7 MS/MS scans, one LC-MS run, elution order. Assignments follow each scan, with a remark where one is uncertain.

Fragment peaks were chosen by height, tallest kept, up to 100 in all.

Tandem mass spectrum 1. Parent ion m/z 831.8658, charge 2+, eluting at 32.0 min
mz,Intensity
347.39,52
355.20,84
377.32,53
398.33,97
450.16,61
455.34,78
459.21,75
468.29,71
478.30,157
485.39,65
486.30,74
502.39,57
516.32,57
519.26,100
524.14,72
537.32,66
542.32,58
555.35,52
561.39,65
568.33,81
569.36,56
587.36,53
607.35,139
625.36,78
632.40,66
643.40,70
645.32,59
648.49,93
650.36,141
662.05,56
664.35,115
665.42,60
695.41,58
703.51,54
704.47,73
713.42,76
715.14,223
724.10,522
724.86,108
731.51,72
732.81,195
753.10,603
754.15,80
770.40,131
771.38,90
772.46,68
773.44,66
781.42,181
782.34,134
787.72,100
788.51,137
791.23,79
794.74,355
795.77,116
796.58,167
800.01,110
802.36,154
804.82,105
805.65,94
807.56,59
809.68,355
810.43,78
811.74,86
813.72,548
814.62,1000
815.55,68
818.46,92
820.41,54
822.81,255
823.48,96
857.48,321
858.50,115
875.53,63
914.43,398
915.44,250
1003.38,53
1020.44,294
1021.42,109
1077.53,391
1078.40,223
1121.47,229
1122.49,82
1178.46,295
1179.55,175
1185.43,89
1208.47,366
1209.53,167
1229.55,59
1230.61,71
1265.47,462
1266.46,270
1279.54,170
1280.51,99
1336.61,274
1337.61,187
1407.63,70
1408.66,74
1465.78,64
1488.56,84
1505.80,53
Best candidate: (cam)-TPQASTYSYETSDR (weak, 40%)
Peak identities: 377.32: y3 | 478.30: y4 | 607.35: y5 | 770.40: y6 | 857.48: y7 | 1020.44: y8 | 1121.47: y9 | 561.39: y9++ | 1208.47: y10 | 1279.54: y11 | 1407.63: y12 | 704.47: y12++ | 753.10: y13++ | 455.34: b4 | 542.32: b5 | 643.40: b6 | 1185.43: b10 | 1488.56: b13 | 1003.38: y8-NH3 | 625.36: b6-H2O | 875.53: b8-H2O | 822.81: parent-H2O++ | 858.50: y7 isotope | 1021.42: y8 isotope | 1122.49: y9 isotope | 1209.53: y10 isotope | 1280.51: y11 isotope | 1408.66: y12 isotope

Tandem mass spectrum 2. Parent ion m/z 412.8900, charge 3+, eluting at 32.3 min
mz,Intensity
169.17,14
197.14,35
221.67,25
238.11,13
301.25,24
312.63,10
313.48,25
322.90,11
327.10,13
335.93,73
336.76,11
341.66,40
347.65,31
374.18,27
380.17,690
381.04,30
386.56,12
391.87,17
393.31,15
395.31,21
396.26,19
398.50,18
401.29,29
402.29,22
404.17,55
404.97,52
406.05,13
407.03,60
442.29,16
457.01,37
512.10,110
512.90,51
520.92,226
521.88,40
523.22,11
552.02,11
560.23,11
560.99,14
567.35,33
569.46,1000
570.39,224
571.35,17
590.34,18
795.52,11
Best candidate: VPQIEVETH(cam)K (moderate, 70%)
Peak identities: 221.67: y3++ | 335.93: y5++ | 457.01: y7++ | 520.92: y8++ | 347.65: y8+++ | 569.46: y9++ | 380.17: y9+++ | 197.14: b2 | 567.35: b5 | 512.10: y8-H2O++ or y8-NH3++ | 407.03: parent-H2O+++

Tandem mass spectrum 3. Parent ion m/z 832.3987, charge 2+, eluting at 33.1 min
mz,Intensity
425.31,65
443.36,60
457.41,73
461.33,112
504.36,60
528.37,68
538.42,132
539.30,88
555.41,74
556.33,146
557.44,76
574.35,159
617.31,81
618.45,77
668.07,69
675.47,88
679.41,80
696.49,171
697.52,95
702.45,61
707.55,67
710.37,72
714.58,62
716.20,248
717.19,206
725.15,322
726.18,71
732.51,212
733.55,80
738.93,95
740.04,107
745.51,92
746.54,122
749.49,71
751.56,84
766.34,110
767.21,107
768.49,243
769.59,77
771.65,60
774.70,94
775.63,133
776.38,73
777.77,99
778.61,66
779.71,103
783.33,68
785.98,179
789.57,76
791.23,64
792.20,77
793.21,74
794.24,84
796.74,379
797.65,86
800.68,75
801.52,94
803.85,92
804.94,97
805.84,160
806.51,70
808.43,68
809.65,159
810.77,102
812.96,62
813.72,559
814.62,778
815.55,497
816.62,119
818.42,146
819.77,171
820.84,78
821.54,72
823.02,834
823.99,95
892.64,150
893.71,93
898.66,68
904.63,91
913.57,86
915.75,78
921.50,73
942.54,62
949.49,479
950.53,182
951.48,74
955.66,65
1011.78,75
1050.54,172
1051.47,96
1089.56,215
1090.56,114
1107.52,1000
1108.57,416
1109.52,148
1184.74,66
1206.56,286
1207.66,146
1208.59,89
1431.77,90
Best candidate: ITGGQVGTGC(cam)GTLNDGR as its M+1 isotope (very strong, 99%)
Mods: carbamidomethylation on C10
Molecular formula: C65H111N23O26S
Calculated mass: 1661.7791 Da
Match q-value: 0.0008
Species: Mus musculus
Peak identities: 461.33: y4 | 574.35: y5 | 675.47: y6 | 732.51: y7 | 949.49: y9 | 1050.54: y10 | 1107.52: y11 | 1206.56: y12 | 668.07: y13++ | 725.15: y15++ | 775.63: y16++ | 457.41: b5 | 556.33: b6 | 714.58: b8 | 1089.56: b12 | 1431.77: b15 | 443.36: y4-H2O | 538.42: b6-H2O | 913.57: b10-H2O | 1184.74: b13-H2O | 528.37: a6 | 696.49: y14++ or b8-H2O | 823.02: parent-H2O++ | 733.55: y7 isotope | 950.53: y9 isotope | 1051.47: y10 isotope | 1108.57: y11 isotope | 1207.66: y12 isotope

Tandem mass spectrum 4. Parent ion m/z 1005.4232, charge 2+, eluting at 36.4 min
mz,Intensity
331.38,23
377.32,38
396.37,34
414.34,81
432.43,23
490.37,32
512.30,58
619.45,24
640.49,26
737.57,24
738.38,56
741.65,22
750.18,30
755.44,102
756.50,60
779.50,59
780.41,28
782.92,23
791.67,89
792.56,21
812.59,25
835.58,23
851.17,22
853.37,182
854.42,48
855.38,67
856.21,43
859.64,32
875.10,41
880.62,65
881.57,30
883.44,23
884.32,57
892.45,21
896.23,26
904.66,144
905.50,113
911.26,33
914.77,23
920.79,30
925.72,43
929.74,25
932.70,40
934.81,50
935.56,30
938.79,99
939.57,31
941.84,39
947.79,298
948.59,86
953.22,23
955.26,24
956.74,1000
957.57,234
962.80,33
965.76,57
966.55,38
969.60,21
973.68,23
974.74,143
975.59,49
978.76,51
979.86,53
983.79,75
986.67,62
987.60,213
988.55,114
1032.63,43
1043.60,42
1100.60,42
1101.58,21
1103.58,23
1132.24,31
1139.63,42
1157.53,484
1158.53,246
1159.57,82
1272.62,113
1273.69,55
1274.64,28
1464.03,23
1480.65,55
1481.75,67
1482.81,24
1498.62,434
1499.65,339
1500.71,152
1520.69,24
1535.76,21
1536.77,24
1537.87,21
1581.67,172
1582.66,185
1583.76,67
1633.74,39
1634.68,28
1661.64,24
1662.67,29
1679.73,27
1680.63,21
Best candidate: TTKT(ph)PEDGGYTC(cam)EITEK (very strong, 99%)
Mods: phosphorylation on T4 and carbamidomethylation on C12
Molecular formula: C80H129N20O36PS
Calculated mass: 2008.8337 Da
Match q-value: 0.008
Species: Mus musculus
Peak identities: 377.32: y3 | 490.37: y4 | 619.45: y5 | 779.50: y6 | 880.62: y7 | 1043.60: y8 | 1100.60: y9 | 1157.53: y10 | 1272.62: y11 | 1498.62: y13 | 1679.73: y14 | 904.66: y15++ | 331.38: b3 | 512.30: b4 | 738.38: b6 | 853.37: b7 | 1520.69: b13 | 1633.74: b14 | 1480.65: y13-H2O | 1581.67: y14-H3PO4 | 1661.64: y14-H2O | 1662.67: y14-NH3 | 791.67: y14-H3PO4++ | 414.34: b4-H3PO4 | 640.49: b6-H3PO4 | 755.44: b7-H3PO4 | 812.59: b8-H3PO4 | 892.45: b8-H2O | 1032.63: b10-H3PO4 | 1535.76: b14-H3PO4 | 956.74: parent-H3PO4++ | 756.50: b7-H3PO4 isotope | 780.41: y6 isotope | 854.42: b7 isotope | 881.57: y7 isotope | 1101.58: y9 isotope | 1158.53: y10 isotope | 1273.69: y11 isotope | 1499.65: y13 isotope | 1536.77: b14-H3PO4 isotope | 1582.66: y14-H3PO4 isotope | 1634.68: b14 isotope | 1680.63: y14 isotope

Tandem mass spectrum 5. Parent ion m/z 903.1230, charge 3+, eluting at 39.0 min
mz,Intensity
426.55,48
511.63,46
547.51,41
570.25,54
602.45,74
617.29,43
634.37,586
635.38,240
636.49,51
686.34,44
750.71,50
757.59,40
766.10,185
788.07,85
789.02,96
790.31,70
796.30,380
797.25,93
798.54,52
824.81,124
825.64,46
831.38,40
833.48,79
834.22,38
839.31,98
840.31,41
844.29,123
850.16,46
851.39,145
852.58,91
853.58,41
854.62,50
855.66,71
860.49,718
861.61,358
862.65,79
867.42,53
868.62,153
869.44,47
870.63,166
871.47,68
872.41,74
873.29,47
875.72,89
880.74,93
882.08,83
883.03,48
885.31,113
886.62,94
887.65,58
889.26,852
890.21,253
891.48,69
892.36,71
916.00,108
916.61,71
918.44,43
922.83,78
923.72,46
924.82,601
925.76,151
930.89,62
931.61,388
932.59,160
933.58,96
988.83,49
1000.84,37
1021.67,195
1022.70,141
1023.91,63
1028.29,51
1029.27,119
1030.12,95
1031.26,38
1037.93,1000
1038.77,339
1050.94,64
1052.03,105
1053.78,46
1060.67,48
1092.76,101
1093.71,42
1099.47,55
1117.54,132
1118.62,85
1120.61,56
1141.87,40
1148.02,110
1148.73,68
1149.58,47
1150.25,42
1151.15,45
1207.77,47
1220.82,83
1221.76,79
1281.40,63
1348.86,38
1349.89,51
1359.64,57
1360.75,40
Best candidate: (cam)-VLRPQVTAVAQQNQGEAPEPQDM(ox)K (weak, 60%)
Peak identities: 634.37: y5 | 860.49: y7 | 931.61: y8 | 1060.67: y9 | 1117.54: y10 | 1359.64: y12 | 844.29: y15++ | 1021.67: b9 | 1092.76: b10 | 1220.82: b11 | 1348.86: b12 | 796.30: b14++ | 824.81: b15++ | 889.26: b16++ | 924.82: b17++ | 1037.93: b19++ | 1150.25: b21++ | 1207.77: b22++ | 617.29: y5-NH3 | 851.39: y23+++ or b7 | 1029.27: y19++ or b19-NH3++ | 635.38: y5 isotope | 861.61: y7 isotope | 932.59: y8 isotope | 1022.70: b9 isotope | 1093.71: b10 isotope | 1118.62: y10 isotope | 1221.76: b11 isotope | 1360.75: y12 isotope

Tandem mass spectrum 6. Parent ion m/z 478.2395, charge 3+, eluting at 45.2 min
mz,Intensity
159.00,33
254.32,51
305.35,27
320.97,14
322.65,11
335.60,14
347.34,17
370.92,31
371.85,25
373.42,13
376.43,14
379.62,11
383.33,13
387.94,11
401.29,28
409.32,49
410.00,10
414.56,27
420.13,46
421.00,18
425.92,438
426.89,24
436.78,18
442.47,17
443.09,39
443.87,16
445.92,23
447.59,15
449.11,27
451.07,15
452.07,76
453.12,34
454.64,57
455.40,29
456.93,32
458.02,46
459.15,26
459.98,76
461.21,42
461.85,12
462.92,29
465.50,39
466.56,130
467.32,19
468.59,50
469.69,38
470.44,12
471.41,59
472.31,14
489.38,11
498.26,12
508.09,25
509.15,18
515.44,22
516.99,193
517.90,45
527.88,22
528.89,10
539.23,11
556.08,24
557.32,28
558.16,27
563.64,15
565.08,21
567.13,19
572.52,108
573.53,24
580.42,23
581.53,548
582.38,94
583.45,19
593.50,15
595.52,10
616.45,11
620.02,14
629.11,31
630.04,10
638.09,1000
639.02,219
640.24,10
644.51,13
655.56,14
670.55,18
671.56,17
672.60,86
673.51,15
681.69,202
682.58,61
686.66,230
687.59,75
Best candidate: ASLENTFIHN(deam)TGK (very strong, 98%)
Mods: deamidation on N10
Molecular formula: C62H97N17O22
Calculated mass: 1431.6994 Da
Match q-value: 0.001
Species: Mus musculus
Peak identities: 420.13: y4 | 557.32: y5 | 516.99: y9++ | 581.53: y10++ | 638.09: y11++ | 425.92: y11+++ | 681.69: y12++ | 159.00: b2 | 401.29: b4 | 572.52: y10-H2O++ | 672.60: y12-H2O++ | 421.00: y4 isotope

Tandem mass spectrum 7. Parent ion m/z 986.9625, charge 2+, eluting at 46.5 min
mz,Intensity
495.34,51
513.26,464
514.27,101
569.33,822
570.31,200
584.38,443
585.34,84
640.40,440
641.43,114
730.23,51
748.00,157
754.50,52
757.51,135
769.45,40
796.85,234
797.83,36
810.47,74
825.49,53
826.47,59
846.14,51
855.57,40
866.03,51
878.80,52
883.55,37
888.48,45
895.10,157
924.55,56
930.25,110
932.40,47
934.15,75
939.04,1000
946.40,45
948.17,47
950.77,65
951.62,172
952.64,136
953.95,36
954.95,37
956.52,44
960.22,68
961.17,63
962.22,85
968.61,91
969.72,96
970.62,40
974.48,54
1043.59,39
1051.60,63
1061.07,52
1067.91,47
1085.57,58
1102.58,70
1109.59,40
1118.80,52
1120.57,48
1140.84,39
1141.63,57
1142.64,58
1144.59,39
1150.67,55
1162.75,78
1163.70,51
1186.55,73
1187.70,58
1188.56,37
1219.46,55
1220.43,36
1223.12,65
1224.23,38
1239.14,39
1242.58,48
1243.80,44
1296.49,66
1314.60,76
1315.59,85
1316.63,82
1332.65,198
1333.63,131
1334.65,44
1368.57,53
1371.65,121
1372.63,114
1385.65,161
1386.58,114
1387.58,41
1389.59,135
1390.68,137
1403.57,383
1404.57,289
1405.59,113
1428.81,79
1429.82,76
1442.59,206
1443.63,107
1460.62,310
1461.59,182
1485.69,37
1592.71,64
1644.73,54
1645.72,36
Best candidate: unassigned

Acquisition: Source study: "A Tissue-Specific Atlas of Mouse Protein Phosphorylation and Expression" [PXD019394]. The specimen is from Mus musculus. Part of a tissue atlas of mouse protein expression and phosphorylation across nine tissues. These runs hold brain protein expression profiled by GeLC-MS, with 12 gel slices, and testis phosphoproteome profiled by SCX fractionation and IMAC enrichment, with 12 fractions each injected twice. Sample details: run type: fraction series; material: brain; extract: whole proteome, in-gel tryptic digest; fraction: 1. Digestion of the proteins employed trypsin. For these measurements the instrument was LTQ Orbitrap and fragmentation was done by CID. The fragment scans are low resolution (about ±0.5 m/z).